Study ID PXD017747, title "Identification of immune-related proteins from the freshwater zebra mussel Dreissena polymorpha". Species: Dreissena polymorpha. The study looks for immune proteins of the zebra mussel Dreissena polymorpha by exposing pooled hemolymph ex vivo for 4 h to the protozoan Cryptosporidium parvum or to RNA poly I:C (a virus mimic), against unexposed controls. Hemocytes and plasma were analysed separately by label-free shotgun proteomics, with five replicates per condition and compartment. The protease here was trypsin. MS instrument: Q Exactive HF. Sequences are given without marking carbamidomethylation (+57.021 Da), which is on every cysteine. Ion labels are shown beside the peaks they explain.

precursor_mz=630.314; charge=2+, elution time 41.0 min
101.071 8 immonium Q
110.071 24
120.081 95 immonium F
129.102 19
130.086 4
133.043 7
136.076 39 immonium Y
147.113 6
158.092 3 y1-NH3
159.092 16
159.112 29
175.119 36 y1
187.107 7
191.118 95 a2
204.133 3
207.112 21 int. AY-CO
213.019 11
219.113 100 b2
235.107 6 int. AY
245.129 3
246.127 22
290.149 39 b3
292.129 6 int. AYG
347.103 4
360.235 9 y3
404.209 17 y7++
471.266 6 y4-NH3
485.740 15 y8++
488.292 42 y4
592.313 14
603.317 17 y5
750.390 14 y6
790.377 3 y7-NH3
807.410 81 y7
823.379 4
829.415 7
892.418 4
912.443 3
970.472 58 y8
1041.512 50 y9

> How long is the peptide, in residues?
The peptide is 11 residues long.

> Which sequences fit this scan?
AFAYGFDQGKR (99%)

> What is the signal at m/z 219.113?
m/z 219.113, ion b2, the first 2 residues (AF), charge 1+.

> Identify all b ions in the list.
b2 and b3.

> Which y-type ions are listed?
y1, y3, y4, y5, y6, y7, y8 and y9.